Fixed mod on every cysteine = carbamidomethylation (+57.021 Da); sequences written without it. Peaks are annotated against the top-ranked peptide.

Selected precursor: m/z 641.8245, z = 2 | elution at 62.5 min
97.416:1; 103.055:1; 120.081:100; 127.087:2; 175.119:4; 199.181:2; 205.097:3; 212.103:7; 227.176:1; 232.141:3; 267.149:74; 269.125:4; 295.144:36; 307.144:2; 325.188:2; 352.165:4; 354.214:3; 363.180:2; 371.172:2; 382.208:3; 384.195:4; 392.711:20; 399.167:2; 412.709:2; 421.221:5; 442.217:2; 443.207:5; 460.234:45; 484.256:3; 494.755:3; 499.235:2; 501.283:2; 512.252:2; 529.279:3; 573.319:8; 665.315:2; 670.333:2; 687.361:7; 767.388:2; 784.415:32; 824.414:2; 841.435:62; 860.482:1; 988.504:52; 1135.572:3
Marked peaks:
175.12: y1 +R
232.14: y2 +G
363.18: y3 +M
460.23: y4 +P
573.32: y5 +L
687.36: y6 +N
784.42: y7 +P
392.71: y7^2
841.44: y8 +G
421.22: y8^2
988.50: y9 +F
494.76: y9^2
1135.57: y10 +F
295.14: b2 +FF
442.22: b3 +F
499.24: b4 +G
443.21: y4-NH3
670.33: y6-NH3
767.39: y7-NH3
384.20: y7-NH3^2
824.41: y8-NH3
412.71: y8-NH3^2
267.15: a2
205.10: internal FG
212.10: internal PN
269.13: internal GPN
325.19: internal PNL
352.17: internal FFG
382.21: internal GPNL
120.08: imm. F
Sequence: FFFGPNLPMGR (0.99)
Molecular formula: C62H87N15O13S
Calculated monoisotopic mass: 1281.6328 Da
Mass error: +1.2 ppm
Explained intensity: 94%
Bonds covered: 10 of 10
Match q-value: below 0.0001
Stretches of unproven order: none

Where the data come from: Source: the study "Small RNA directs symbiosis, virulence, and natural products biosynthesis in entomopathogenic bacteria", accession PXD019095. Sample organism: Photorhabdus laumondii. The protease here was trypsin. The mass spectrometer was Q Exactive.